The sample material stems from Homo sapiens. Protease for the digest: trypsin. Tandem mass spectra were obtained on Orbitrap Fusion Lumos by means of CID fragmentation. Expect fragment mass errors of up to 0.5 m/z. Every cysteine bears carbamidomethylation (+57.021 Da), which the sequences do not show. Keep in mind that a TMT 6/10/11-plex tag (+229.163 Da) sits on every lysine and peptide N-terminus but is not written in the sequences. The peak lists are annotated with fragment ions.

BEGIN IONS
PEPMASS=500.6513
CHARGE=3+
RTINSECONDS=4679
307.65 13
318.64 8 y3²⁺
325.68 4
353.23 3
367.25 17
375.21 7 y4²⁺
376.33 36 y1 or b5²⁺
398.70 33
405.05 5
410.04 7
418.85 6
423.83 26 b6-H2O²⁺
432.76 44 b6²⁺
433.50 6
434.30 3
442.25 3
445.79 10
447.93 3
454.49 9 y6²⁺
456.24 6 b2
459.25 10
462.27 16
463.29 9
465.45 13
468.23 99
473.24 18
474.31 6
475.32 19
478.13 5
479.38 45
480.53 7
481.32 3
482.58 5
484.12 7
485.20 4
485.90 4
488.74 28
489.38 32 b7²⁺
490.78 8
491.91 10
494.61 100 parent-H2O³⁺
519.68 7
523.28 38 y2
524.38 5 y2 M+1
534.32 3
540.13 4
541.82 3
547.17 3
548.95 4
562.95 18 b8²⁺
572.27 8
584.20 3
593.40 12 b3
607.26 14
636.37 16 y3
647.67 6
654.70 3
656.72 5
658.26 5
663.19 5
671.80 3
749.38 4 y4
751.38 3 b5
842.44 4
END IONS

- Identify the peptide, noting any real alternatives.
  {"LLHGTLIM(ox)K": 0.99}

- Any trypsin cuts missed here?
  No, none.

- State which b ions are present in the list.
  b2, b3, b5, b6, b7 and b8.